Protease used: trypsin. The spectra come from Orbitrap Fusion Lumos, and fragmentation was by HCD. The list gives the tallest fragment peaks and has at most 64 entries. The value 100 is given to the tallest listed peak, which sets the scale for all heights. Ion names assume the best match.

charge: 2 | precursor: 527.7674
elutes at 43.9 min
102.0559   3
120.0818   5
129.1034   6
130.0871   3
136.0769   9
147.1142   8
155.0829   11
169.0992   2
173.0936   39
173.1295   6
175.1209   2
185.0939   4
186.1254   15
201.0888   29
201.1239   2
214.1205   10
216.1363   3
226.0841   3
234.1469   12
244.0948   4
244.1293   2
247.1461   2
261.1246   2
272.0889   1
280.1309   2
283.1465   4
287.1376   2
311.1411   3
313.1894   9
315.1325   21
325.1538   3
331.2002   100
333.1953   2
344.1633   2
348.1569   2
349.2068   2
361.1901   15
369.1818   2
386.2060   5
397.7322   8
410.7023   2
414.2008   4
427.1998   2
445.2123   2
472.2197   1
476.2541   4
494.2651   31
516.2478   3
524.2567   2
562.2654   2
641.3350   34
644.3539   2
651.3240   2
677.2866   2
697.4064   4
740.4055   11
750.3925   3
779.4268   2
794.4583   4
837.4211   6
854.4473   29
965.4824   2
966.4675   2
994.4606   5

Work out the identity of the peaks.
y1 at 147.1142, y2 at 234.1469, y3 at 331.2002, y4 at 494.2651, y5 at 641.3350, y6 at 740.4055, y7 at 854.4473, b2 at 201.0888, b3 at 315.1325, b4 at 414.2008, y1-H2O at 129.1034, y1-NH3 at 130.0871, y2-H2O at 216.1363, y3-H2O at 313.1894, y4-H2O at 476.2541, y7-NH3 at 837.4211, y8-H2O at 965.4824, y8-NH3 at 966.4675, a2 at 173.0936, a3 at 287.1376, a4 at 386.2060, int PS at 185.0939, int NV-CO at 186.1254, int NV at 214.1205, int EN-H2O at 226.0841, int EN at 244.0948, int VF at 247.1461, int YP at 261.1246, int FY-CO at 283.1465, int FY at 311.1411, int YPS at 348.1569, int NVF at 361.1901, int NVFY at 524.2567, imm E at 102.0559, imm F at 120.0818, imm Y at 136.0769

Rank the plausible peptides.
AENVFYPSK (prob. 99%)

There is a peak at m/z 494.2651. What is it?
m/z 494.2651 is y4: the last 4 residues (YPSK), charge 1+.

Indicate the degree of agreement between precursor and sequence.
m/z calculated: 527.7638. Resulting error: +6.8 ppm.